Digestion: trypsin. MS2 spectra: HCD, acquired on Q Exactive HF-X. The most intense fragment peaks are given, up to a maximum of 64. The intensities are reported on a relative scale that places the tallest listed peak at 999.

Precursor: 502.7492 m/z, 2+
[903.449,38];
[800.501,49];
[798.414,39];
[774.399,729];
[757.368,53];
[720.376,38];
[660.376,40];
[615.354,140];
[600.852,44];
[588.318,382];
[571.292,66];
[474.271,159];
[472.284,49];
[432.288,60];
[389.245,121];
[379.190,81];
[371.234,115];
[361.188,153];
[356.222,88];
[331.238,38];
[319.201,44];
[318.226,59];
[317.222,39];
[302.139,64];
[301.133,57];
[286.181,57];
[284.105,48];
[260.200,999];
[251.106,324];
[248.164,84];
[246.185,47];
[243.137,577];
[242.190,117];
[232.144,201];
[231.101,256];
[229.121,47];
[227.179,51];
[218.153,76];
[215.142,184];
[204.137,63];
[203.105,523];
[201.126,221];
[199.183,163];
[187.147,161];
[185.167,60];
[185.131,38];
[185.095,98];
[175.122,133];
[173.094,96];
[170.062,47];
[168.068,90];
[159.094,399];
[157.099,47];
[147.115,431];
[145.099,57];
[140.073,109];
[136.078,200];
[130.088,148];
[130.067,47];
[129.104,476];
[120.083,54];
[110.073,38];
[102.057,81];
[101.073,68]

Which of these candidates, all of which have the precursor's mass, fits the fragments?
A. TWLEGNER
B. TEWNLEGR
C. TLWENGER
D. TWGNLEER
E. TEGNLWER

Candidate B.

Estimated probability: 99%
Labelled peaks:
mz,ion
102.057,E immonium
159.094,W immonium
175.122,y1
203.105,a2
231.101,b2
232.144,y2
361.188,y3
379.190,y6-NH3++
474.271,y4
571.292,y5-NH3
588.318,y5
757.368,y6-NH3
774.399,y6
903.449,y7